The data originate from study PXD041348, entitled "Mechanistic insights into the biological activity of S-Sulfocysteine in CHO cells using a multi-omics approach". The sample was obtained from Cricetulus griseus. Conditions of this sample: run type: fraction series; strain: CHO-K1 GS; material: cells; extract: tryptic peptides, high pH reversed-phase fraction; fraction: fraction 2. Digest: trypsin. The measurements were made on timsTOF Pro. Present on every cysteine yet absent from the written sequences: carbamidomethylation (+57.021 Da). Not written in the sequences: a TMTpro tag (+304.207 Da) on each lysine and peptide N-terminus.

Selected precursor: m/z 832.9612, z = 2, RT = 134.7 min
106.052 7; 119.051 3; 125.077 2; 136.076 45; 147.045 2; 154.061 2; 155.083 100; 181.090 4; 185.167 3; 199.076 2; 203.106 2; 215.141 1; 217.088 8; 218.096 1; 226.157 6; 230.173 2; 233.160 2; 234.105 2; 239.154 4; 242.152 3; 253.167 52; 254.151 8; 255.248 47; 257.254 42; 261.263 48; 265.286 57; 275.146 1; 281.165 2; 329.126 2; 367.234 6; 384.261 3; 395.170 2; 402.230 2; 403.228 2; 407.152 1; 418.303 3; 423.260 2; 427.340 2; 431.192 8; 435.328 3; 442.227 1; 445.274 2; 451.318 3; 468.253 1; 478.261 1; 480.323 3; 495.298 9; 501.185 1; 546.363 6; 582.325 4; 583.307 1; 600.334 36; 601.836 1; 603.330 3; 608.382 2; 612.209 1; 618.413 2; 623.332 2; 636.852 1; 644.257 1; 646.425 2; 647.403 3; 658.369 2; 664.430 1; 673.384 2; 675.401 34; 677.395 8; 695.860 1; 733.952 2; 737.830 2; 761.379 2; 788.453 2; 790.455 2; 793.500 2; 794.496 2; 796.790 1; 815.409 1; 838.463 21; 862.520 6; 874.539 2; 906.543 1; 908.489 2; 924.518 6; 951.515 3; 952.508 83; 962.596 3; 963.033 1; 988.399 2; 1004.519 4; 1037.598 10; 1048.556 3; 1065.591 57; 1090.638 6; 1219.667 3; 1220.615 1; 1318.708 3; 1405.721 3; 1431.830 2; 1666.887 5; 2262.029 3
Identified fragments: y2 +QS at 234.105, y6 at 600.334, b1 +L at 418.303, b2 +Q at 546.363, b3 +E at 675.401, b4 +Y at 838.463, b5 +N at 952.508, b6 +I at 1065.591, b8 +PG at 1219.667, b9 +V at 1318.708, b10 +I at 1431.830, y6-H2O at 582.325, y6-NH3 at 583.307, b3-NH3 at 658.369, b6-NH3 at 1048.556, a3 at 647.403, a5 at 924.518, a6 at 1037.598, int(PGV) at 254.151, int(IPGV) at 367.234, imm Y at 136.076
Candidate: LQEYNIPGVIQS
Est. probability: 0.99
Mods: only the fixed ones | Observed mass: 1663.908 Da